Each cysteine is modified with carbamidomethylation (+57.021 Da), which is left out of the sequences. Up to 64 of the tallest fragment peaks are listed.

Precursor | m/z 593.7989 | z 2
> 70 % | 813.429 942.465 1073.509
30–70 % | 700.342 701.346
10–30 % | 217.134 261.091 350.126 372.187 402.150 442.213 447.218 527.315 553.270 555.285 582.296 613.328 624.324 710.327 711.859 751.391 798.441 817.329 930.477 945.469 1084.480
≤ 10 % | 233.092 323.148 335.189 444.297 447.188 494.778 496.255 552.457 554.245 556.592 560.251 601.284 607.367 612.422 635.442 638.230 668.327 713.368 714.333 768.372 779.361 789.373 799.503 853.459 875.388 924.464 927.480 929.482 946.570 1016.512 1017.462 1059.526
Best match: LMELFGYWK - firm, 99%
Modified residues: none
Theoretical neutral mass: 1185.5893 Da
Precursor mass error: -5.1 ppm
Explained intensity: 44%
Bonds covered: 6 of 8
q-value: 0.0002
Measured neutral mass: 1185.583 Da
Residues the ladder does not order: Y7-K9
Explained peaks:
* 217.13 = a2
* 261.09 = internal ME
* 496.26 = y3
* 553.27 = y4
* 700.34 = y5
* 813.43 = y6
* 924.46 = y7-H2O
* 942.47 = y7
* 1073.51 = y8

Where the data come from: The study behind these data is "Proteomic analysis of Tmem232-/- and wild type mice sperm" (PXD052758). The sample was taken from Mus musculus. Experimental condition: material: sperm from caudal epididymis; time: 8 weeks old; multiplexed genotypes: Tmem232 knockout and wild type. For digestion, trypsin was used. Analysis was carried out on timsTOF Pro. The software merged each recognised isotope cluster into one peak at charge 1.